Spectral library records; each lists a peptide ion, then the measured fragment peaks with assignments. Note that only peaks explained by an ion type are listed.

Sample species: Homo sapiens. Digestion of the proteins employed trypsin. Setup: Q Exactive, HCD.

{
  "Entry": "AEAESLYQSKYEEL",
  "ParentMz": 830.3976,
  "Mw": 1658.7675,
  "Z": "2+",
  "moz": [132.102, 136.076, 173.092, 201.087, 216.134, 231.098, 243.134, 259.091, 261.144, 265.119, 270.108, 272.124, 288.119, 292.129, 293.113, 312.120, 330.129, 344.192, 401.166, 422.154, 470.187, 488.197, 507.257, 583.268, 601.281, 681.346, 764.339, 768.377, 878.432, 879.417, 896.440, 1041.491, 1059.494, 1172.580, 1252.590, 1259.611, 1399.637],
  "int": [126, 268, 357, 999, 202, 58, 375, 53, 62, 60, 95, 394, 156, 147, 81, 30, 56, 58, 74, 69, 33, 61, 79, 62, 78, 121, 30, 205, 75, 64, 85, 58, 214, 68, 33, 126, 83],
  "ann": ["y1", "imm(Y)", "a2", "b2", "internal SK", "internal EE-CO", "y2-H2O", "internal EE", "y2", "internal YE-CO", "internal AES-H2O", "b3", "internal AES", "internal YQ", "internal YE", "internal EAE-H2O", "internal EAE", "internal QSK", "b4", "internal YEE", "b5-H2O", "b5", "internal YQSK", "b6-H2O", "b6", "y5", "b7", "y6", "y7-H2O", "y7-NH3", "y7", "y8-H2O", "y8", "y9", "b11-H2O", "y10", "b12"]
}
Estimated confidence: 0.99

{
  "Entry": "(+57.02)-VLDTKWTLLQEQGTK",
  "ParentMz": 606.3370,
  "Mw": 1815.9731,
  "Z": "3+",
  "moz": [129.102, 130.086, 147.113, 159.092, 187.144, 201.123, 215.139, 229.117, 230.150, 242.149, 242.186, 248.161, 258.109, 270.182, 305.182, 327.167, 345.177, 385.208, 415.234, 416.215, 531.253, 544.273, 562.282, 672.327, 673.315, 690.341, 716.892, 774.408, 803.425, 830.951, 831.456, 916.508, 1000.535, 1017.556, 1203.636],
  "int": [999, 24, 41, 86, 40, 55, 29, 23, 79, 22, 299, 19, 22, 44, 58, 25, 31, 25, 20, 35, 29, 22, 77, 33, 72, 127, 37, 39, 151, 26, 31, 67, 23, 149, 134],
  "ann": ["a1", "y1-NH3", "y1", "imm(W)", "internal TL-CO", "internal LD-CO", "internal TL", "internal LD", "y2-H2O", "internal LQ", "a2", "y2", "internal QE", "b2", "y3", "internal DTK-H2O", "internal DTK", "b3", "y4-H2O", "y4-NH3", "internal DTKW", "y5-H2O", "y5", "y6-H2O", "y6-NH3", "y6", "y12++", "y13++", "y7", "y14++", "y14++ iso1", "y8", "y9-NH3", "y9", "y10"]
}
Estimated confidence: 0.85

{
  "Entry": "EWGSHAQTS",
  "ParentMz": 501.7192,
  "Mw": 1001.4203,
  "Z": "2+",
  "moz": [159.092, 189.087, 207.098, 264.109, 282.119, 288.134, 296.135, 298.118, 337.162, 353.157, 424.193, 543.252, 579.230, 650.268, 669.294, 670.282, 687.306, 778.326, 796.339],
  "int": [269, 477, 858, 172, 716, 696, 95, 999, 172, 831, 99, 125, 927, 900, 292, 244, 540, 844, 113],
  "ann": ["imm(W)", "y2-H2O", "y2", "internal GSH-H2O", "internal GSH", "a2", "internal SHA", "b2-H2O", "internal HAQ", "internal GSHA", "internal SHAQ", "y5", "b5-H2O", "b6-H2O", "y7-H2O", "y7-NH3", "y7", "b7-H2O", "b7"]
}
Estimated confidence: 0.99